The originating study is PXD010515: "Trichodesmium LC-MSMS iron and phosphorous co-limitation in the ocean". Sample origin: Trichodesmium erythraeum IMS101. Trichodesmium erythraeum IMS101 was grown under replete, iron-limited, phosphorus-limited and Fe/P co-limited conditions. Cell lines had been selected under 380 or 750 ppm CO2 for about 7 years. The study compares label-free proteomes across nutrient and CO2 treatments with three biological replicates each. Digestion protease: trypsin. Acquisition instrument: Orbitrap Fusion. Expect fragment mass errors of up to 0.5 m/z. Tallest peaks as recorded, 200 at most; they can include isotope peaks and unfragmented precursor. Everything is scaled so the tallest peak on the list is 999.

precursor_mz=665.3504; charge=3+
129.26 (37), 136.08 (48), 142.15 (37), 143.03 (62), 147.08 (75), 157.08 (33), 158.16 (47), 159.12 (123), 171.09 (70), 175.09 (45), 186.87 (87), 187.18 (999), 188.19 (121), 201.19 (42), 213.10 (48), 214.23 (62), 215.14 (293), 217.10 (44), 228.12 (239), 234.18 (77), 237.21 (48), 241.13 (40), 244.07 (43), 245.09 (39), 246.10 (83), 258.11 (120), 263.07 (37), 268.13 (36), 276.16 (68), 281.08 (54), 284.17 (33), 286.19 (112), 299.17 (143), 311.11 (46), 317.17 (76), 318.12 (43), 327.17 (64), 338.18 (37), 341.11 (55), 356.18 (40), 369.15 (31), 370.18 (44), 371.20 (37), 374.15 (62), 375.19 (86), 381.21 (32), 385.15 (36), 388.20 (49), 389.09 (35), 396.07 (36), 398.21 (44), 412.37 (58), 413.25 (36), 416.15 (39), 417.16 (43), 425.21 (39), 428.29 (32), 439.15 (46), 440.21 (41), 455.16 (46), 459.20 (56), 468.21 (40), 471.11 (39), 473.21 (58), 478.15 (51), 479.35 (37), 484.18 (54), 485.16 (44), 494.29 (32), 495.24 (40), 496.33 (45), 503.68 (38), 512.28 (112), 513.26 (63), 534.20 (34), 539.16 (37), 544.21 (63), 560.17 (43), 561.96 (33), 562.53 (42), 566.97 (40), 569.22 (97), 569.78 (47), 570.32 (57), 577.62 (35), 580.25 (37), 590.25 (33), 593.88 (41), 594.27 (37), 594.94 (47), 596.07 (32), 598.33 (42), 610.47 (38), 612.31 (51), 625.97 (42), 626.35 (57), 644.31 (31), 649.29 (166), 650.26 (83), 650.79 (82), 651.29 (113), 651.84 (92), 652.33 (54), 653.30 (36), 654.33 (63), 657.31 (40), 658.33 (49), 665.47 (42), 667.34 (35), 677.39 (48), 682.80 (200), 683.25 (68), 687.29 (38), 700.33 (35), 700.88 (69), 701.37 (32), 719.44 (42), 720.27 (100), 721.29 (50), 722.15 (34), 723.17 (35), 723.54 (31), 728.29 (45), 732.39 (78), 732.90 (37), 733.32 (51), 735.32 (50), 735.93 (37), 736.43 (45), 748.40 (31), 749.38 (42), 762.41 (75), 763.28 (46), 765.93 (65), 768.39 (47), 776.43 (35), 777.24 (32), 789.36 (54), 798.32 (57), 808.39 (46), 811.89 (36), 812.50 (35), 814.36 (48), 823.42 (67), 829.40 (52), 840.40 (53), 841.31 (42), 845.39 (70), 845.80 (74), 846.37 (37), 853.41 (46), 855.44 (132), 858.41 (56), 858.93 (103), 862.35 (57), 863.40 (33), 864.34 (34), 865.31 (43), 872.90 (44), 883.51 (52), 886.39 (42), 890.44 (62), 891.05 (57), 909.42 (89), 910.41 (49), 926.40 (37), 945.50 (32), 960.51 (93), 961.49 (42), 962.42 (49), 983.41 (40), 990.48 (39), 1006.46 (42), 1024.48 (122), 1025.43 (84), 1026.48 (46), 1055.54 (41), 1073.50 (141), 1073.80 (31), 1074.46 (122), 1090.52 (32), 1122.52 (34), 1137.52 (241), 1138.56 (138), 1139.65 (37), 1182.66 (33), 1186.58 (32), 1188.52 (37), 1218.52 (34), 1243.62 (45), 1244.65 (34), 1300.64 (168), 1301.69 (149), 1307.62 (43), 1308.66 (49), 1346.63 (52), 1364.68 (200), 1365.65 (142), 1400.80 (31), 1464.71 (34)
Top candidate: TLASSAVGGILDM(ox)IHHVEK (near certain)
PTMs: oxidation on M13 | Molecular formula: C86H144N24O28S | Share of listed intensity explained: 29% | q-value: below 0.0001 | Protein match: Enoyl-[acyl-carrier-protein] reductase [NADH] (fabI, Q93DR0) | Taxon: Trichodesmium erythraeum | Precursor neutral mass: 1993.029 Da
Explained peaks:
ion	m/z
y(1)	147.08
a(2)	187.18
b(2)	215.14
y(2)-H2O or a(3)	258.11
y(2)	276.16
b(3)	286.19
y(3)	375.19
y(4)	512.28
y(9)^2	569.22
y(5)	649.29
y(5) isotope	650.26
y(12)^2	682.80
b(8)	687.29
y(6)	762.41
y(6) isotope	763.28
y(16)^2	855.44
y(7)	909.42
y(7) isotope	910.41
y(8)	1024.48
y(8) isotope	1025.43
y(9)	1137.52
y(9) isotope	1138.56
y(12)	1364.68
y(12) isotope	1365.65